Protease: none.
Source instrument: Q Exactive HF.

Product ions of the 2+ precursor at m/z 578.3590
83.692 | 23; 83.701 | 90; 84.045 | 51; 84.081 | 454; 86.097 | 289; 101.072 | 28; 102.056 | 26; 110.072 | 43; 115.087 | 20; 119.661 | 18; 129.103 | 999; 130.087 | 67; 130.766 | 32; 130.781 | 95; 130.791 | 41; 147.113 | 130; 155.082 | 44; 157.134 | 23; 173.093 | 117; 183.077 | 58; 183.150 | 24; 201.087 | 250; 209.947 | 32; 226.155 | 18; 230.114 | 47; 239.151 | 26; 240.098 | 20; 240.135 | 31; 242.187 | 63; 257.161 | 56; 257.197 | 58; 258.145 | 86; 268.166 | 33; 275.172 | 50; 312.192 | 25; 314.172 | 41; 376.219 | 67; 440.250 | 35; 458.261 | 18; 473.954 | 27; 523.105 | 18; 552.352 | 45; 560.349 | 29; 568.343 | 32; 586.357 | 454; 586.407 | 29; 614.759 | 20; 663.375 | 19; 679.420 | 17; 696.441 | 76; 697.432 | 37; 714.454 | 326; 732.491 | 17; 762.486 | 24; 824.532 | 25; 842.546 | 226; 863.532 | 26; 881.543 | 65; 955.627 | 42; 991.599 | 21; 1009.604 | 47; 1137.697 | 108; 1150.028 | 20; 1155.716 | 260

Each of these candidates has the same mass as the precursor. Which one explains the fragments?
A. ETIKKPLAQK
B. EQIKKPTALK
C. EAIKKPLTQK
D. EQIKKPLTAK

Which one? C, EAIKKPLTQK. Tally of matched b and y ions: 5 for A, 2 for B, 11 for C and 2 for D.

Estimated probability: 99%
Assignments: Imm-E-H2O 84.045 | Imm-K-NH3 84.081 | Imm-L/I 86.097 | Imm-Q 101.072 | a1 102.056 | y1-H2O 129.103 | y1-NH3 130.087 | y1 147.113 | a2 173.093 | b2-H2O 183.077 | b2 201.087 | internal KP 226.155 | internal TQ 230.114 | internal IK 242.187 | y2-H2O 257.161 | internal KK 257.197 | y2-NH3 258.145 | y2 275.172 | internal PLT 312.192 | b3 314.172 | y3 376.219 | internal PLTQ 440.250 | b5-H2O 552.352 | y5-H2O 568.343 | y5 586.357 | y6-H2O 696.441 | y6-NH3 697.432 | y6 714.454 | b7-H2O 762.486 | y7-H2O 824.532 | y7 842.546 | b8-H2O 863.532 | b8 881.543 | y8 955.627 | b9-H2O 991.599 | b9 1009.604 | parent 1155.716